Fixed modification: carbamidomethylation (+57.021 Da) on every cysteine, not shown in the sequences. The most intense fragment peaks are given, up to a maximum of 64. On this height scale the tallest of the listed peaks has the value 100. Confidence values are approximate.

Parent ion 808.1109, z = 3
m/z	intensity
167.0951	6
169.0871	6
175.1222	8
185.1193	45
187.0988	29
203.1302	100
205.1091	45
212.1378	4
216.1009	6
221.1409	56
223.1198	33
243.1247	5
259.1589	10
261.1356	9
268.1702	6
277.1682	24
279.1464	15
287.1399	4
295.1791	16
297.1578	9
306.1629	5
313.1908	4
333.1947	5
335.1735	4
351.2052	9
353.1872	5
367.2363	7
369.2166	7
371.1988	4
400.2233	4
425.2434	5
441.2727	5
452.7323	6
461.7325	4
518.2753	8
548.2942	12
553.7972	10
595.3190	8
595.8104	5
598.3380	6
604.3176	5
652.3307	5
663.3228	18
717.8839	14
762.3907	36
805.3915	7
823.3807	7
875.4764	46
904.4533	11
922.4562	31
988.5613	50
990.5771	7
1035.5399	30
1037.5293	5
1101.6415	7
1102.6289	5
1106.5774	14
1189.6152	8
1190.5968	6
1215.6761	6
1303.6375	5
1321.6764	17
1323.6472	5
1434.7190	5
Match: [Gln->pyro-Glu]-QLLHSCTVIATNILLVDEIMR [99%]
Formula: C106H180N28O32S2
Share of listed intensity explained: 43%
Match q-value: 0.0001
Neutral mass: 2421.311 Da
Stretches of unproven order: Q1-T7, E18-I19
Labelled peaks:
167.0951	6	unassigned
169.0871	6	unassigned
175.1222	8	y1
185.1193	45	unassigned
187.0988	29	unassigned
203.1302	100	unassigned
205.1091	45	unassigned
212.1378	4	unassigned
216.1009	6	unassigned
221.1409	56	unassigned
223.1198	33	unassigned
243.1247	5	unassigned
259.1589	10	unassigned
261.1356	9	unassigned
268.1702	6	unassigned
277.1682	24	unassigned
279.1464	15	unassigned
287.1399	4	internal-ATN
295.1791	16	unassigned
297.1578	9	unassigned
306.1629	5	y2
313.1908	4	unassigned
333.1947	5	unassigned
335.1735	4	unassigned
351.2052	9	unassigned
353.1872	5	unassigned
367.2363	7	unassigned
369.2166	7	unassigned
371.1988	4	unassigned
400.2233	4	internal-IATN
425.2434	5	unassigned
441.2727	5	internal-LLVD
452.7323	6	b8-H2O++
461.7325	4	b8++
518.2753	8	b9++
548.2942	12	y4
553.7972	10	b10++
595.3190	8	b11-H2O++
595.8104	5	b11-NH3++
598.3380	6	unassigned
604.3176	5	b11++
652.3307	5	b12-H2O++
663.3228	18	y5
717.8839	14	b13++
762.3907	36	y6
805.3915	7	unassigned
823.3807	7	b7
875.4764	46	y7
904.4533	11	b8-H2O
922.4562	31	b8
988.5613	50	y8
990.5771	7	unassigned
1035.5399	30	b9
1037.5293	5	unassigned
1101.6415	7	y9
1102.6289	5	unassigned
1106.5774	14	b10
1189.6152	8	b11-H2O
1190.5968	6	b11-NH3
1215.6761	6	y10
1303.6375	5	unassigned
1321.6764	17	b12
1323.6472	5	unassigned
1434.7190	5	unassigned

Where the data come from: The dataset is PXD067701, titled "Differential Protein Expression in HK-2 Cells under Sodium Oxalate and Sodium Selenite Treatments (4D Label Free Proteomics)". Sample from Homo sapiens. The sample: strain: HK-2; material: cells; treatment: sodium oxalate. Proteins were subjected to digestion with trypsin. Note that the data were acquired on Q Exactive with HCD fragmentation.